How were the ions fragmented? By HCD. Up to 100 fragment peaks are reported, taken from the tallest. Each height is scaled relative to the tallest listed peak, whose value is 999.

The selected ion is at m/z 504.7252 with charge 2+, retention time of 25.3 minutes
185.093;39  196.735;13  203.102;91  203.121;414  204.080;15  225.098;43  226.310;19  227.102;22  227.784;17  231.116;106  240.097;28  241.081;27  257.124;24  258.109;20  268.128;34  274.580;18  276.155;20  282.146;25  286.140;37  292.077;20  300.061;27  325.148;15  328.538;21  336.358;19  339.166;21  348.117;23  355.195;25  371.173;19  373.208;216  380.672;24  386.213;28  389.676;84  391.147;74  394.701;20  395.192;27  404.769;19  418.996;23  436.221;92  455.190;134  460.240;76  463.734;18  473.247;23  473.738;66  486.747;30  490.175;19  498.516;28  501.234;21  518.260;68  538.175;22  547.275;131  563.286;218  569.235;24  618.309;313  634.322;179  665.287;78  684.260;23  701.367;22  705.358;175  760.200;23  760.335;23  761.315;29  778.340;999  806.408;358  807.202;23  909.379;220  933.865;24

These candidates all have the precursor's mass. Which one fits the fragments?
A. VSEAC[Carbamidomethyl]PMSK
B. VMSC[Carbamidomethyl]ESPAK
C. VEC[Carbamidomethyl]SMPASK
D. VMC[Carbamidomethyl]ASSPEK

Chosen: D (VMC[Carbamidomethyl]ASSPEK). b and y ions that find a matching peak: 2 for A, 5 for B, 2 for C and 11 for D.

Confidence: firm
Fragment assignments: 276.155 (y2); 373.208 (y3); 460.240 (y4); 547.275 (y5); 618.309 (y6); 778.340 (y7); 389.676 (y7^2); 909.379 (y8); 455.190 (y8^2); 231.116 (b2); 391.147 (b3); 355.195 (y3-H2O); 760.335 (y7-H2O); 761.315 (y7-NH3); 380.672 (y7-H2O^2); 203.121 (a2); 185.093 (int(SP)); 227.102 (int(PE)); 292.077 (int(MC[Carbamidomethyl]))